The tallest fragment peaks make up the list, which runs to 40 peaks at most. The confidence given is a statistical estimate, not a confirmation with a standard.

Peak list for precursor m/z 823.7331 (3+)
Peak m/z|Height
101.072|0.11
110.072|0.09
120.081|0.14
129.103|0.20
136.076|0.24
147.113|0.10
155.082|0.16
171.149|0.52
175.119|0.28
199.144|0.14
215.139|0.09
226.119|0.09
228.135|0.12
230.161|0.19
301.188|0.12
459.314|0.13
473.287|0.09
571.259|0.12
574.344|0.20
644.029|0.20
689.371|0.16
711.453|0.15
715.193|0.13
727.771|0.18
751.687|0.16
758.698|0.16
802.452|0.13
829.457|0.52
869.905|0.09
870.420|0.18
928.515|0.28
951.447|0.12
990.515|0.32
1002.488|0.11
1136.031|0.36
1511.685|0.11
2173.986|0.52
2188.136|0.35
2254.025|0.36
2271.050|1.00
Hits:
1. VVPGTNYNLEIQC(triox)GMIDDRRK [fairly high]
Modifications: trioxidation on C13; Mass error: -0.5 ppm; Share of listed intensity explained: 62%; Backbone bonds with an ion: 12 of 20; Protein: Sodium stibogluconate resistance protein (Tb07.27E10.660, Q57ZF5); Protein positions: 374-394; Residues the ladder does not order: G4-N6, N8-L9, E10-Q12, G14-M15
Identified fragments: {"101.07": "imm Q", "129.10": "y1-H2O", "136.08": "imm Y", "147.11": "y1", "155.08": "PG internal", "171.15": "a2", "199.14": "b2", "228.14": "NL internal", "230.16": "y3++", "459.31": "y3", "571.26": "y9++", "574.34": "y4", "689.37": "y5", "802.45": "y6", "869.91": "y14++", "951.45": "y15++", "990.52": "y8", "1136.03": "y19++", "1511.69": "y12", "2173.99": "y18", "2254.03": "y19-NH3", "2271.05": "y19"}

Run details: Biological source: Trypanosoma brucei. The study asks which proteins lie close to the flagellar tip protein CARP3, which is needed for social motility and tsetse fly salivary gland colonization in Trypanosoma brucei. Experimental condition: material: cells; time: bloodstream form. Enzyme used for proteolysis: trypsin. Instrument used: Q Exactive. Multiply charged fragments may be listed at their singly charged m/z, since the data were charge-deconvoluted.